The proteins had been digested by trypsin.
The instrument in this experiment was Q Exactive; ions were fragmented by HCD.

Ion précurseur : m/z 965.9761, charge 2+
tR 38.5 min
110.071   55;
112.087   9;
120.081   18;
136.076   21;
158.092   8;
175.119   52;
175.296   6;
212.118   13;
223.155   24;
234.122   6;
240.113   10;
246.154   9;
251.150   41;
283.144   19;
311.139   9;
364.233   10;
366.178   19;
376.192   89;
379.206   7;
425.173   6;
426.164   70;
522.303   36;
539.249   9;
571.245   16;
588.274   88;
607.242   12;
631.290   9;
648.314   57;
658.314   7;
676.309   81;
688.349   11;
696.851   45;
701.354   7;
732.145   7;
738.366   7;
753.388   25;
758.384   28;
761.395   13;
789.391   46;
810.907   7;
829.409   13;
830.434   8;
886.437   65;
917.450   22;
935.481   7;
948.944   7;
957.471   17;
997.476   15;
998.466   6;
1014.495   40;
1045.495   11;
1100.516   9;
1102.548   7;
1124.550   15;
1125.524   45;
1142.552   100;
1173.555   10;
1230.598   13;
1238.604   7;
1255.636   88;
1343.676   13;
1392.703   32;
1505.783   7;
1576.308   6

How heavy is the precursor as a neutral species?
The m/z less the proton mass (1.00728), all multiplied by 2, is 1929.938 Da.

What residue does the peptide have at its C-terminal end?
R, that is, arginine.

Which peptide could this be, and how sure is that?
FYDLHIQQGAGLPDSNR
Confidence in the match: very high
Alternatives: none found

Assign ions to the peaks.
imm(H) 110.071; imm(R-NH3) 112.087; imm(F) 120.081; imm(Y) 136.076; y1-NH3 158.092; y1 175.119; int LH-CO 223.155; int LH 251.150; a2 283.144; b2 311.139; int LHI 364.233; int DLH 366.178; y3 376.192; int HIQ 379.206; b3 426.164; b4 539.249; y5-NH3 571.245; y5 588.274; a5 648.314; b5 676.309; y13(2+) 696.851; y6 701.354; y14(2+) 753.388; y7 758.384; a6 761.395; b6 789.391; y15(2+) 810.907; y8 829.409; y9 886.437; b7 917.450; prec-NH3(2+) 957.471; y10-NH3 997.476; y10 1014.495; b8 1045.495; y11-H2O 1124.550; y11-NH3 1125.524; y11 1142.552; b10 1173.555; b11 1230.598; y12-NH3 1238.604; y12 1255.636; b12 1343.676; y13 1392.703; y14 1505.783

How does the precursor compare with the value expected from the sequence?
The calculated m/z equals 965.9739; accordingly, the error equals +2.2 ppm.

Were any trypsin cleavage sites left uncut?
No.

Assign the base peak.
The m/z 1142.552 peak is y11, meaning the last 11 residues (QQGAGLPDSNR), charge 1+.